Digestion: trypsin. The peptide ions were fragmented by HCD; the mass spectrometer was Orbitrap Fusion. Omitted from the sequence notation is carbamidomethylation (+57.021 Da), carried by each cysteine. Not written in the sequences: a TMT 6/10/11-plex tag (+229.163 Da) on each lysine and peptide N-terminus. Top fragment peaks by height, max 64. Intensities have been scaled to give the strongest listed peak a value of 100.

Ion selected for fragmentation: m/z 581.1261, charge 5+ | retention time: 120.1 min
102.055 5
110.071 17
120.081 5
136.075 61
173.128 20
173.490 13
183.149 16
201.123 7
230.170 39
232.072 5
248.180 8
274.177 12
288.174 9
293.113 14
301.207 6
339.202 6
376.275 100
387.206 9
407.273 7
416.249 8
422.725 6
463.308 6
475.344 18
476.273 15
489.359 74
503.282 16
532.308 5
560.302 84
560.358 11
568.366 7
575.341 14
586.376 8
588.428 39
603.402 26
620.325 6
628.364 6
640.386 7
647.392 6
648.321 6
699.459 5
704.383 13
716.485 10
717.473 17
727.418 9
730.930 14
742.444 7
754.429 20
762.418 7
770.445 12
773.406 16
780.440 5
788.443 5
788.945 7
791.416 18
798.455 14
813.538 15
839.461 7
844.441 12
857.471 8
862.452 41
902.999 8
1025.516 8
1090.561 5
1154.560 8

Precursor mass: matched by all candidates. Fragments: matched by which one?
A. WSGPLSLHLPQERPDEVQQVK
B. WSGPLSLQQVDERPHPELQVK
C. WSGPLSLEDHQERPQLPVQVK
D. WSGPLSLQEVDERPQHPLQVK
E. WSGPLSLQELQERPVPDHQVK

Answer: D, WSGPLSLQEVDERPQHPLQVK. In terms of matched b and y ions, the counts are 8 for A, 10 for B, 8 for C, 13 for D and 8 for E.

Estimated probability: 0.99
Fragment annotation:
- 102.055: Imm-E
- 110.071: Imm-H
- 230.170: tag ion
- 339.202: internal PLQ
- 376.275: y1
- 407.273: y5²⁺
- 416.249: b1
- 475.344: y2
- 503.282: b2
- 532.308: a3
- 560.302: b3
- 586.376: y3-NH3
- 603.402: y3
- 699.459: y4-NH3
- 716.485: y4
- 730.930: y10²⁺
- 742.444: a5
- 770.445: b5
- 788.443: y11²⁺
- 788.945: y11²⁺ isotope
- 813.538: y5
- 839.461: b6-H2O
- 857.471: b6
Further peaks fit a co-eluting peptide: M[+15.9949]VVESAYEVIK (3+, m/z 581.33): b2 476.273, y2 489.359, b3 575.341, y3 588.428, b4 704.383, y4 717.473, b5 791.416, b6 862.452, b7 1025.516, b8 1154.560